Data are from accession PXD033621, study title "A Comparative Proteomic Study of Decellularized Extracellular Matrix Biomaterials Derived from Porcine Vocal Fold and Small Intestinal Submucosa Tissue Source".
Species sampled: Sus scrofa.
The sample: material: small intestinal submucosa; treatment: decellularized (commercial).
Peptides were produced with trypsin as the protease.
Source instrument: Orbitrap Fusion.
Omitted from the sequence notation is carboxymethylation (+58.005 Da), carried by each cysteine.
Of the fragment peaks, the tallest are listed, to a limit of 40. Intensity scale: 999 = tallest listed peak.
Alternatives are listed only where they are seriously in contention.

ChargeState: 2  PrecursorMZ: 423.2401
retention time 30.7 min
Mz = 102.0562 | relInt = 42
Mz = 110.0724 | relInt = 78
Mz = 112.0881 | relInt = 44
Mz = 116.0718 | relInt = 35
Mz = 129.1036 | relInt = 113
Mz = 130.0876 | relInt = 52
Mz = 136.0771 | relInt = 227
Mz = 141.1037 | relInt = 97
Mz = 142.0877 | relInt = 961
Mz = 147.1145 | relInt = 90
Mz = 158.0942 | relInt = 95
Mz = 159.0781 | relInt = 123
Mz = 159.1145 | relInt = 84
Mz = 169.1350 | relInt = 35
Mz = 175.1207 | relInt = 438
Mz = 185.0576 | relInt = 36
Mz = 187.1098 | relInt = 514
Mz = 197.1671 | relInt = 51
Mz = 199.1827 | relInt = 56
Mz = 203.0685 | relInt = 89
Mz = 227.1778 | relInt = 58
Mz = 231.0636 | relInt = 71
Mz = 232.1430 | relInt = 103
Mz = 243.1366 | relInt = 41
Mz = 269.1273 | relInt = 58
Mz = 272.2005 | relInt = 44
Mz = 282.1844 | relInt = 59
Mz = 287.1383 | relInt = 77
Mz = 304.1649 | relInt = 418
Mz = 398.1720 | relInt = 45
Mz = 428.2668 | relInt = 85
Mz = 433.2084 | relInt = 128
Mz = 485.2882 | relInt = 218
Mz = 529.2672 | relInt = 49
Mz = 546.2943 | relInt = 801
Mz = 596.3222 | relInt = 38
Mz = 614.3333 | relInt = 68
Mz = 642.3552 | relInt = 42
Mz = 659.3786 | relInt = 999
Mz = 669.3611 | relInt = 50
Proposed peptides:
1. SVLLQ[Deamidated]ER	strong, 85%
2. SVLEIER	very weak, 15%
The evidence is split between these peptides.
PTMs: deamidation on Q5
Calculated monoisotopic mass: 844.4654 Da
Share of listed intensity explained: 59%
Observed mass: 844.466 Da
Residues whose order the peaks leave open: S1-V2
Fragment annotation (best match):
m/z 102.0562: immonium E
m/z 112.0881: immonium R-NH3
m/z 158.0942: y1-NH3+
m/z 159.1145: a2+
m/z 175.1207: y1+
m/z 187.1098: b2+
m/z 199.1827: internal-LL-CO
m/z 227.1778: internal-LL
m/z 243.1366: internal-LQ[Deamidated]
m/z 272.2005: a3+
m/z 282.1844: b3-H2O+
m/z 287.1383: y2-NH3+
m/z 304.1649: y2+
m/z 433.2084: y3+
m/z 529.2672: y4-NH3+
m/z 546.2943: y4+
m/z 642.3552: y5-NH3+
m/z 659.3786: y5+